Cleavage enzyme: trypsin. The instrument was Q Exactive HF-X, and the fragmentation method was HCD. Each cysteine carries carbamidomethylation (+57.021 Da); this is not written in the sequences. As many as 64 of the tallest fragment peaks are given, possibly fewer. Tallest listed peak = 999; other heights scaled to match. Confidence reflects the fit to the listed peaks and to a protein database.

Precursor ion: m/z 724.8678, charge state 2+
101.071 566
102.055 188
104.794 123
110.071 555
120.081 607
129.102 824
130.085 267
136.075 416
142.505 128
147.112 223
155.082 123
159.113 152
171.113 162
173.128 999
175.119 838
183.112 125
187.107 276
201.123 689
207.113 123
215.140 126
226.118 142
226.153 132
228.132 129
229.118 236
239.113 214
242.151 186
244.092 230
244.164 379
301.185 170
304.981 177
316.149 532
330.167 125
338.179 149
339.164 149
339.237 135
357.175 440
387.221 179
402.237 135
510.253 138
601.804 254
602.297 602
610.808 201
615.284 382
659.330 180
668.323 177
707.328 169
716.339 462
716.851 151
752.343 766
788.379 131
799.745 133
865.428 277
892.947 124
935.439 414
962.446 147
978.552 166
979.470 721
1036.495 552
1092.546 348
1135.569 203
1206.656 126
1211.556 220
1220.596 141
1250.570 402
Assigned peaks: 101.071 immonium Q, 110.071 immonium H, 136.075 immonium Y, 175.119 y1, 201.123 a2, 229.118 b2, 338.179 y2, 339.164 b3-H2O, 357.175 b3, 602.297 y9-NH3²⁺, 610.808 y9²⁺, 615.284 y4, 668.323 y10²⁺, 752.343 y5, 865.428 y6, 962.446 y7-NH3, 979.470 y7, 1092.546 y8, 1220.596 y9
Peptide: LDQLNLHNYYR
Reliability: 99%
Molecular formula: C65H97N19O19
Calculated monoisotopic mass: 1447.7208 Da
Mass error: +0.2 ppm
Bond coverage: 9 of 10
Observed mass: 1447.721 Da